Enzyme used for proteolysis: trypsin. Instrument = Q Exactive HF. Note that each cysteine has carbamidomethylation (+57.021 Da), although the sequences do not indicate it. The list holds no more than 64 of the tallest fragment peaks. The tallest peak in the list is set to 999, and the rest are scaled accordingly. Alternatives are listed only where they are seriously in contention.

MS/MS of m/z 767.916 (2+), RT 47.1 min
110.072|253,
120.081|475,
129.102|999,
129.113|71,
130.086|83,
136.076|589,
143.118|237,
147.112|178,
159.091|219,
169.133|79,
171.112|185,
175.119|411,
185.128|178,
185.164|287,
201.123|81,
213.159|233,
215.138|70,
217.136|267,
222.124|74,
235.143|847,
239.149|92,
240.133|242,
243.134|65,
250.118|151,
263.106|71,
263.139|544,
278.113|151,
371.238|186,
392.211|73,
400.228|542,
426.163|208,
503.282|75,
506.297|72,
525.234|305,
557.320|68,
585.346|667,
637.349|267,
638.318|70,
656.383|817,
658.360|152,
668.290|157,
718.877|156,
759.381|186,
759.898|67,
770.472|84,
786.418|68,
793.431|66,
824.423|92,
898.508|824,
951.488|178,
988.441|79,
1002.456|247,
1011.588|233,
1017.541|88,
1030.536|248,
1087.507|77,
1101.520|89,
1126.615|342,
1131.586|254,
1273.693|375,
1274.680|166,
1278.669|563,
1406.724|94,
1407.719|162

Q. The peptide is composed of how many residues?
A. Its length is 12 residues.

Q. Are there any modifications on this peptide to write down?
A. Modifications to report: none.

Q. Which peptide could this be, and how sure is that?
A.
- KQFTMLQTWPVR, secure, 99%

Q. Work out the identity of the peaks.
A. 175.12 (y1), 371.24 (y3), 557.32 (y4), 658.36 (y5), 786.42 (y6), 1030.54 (y8), 1131.59 (y9), 1278.67 (y10), 1406.72 (y11), 239.15 (b2-H2O), 240.13 (b2-NH3), 759.38 (parent-NH3²⁺), 120.08 (F immonium), 129.11 (R immonium), 159.09 (W immonium)

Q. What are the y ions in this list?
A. y1, y3, y4, y5, y6, y8, y9, y10 and y11.

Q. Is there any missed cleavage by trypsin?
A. missed=1; after K1.

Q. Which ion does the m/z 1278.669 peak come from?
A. The signal at m/z 1278.669 corresponds to y10, namely the last 10 residues (FTMLQTWPVR), charge 1+.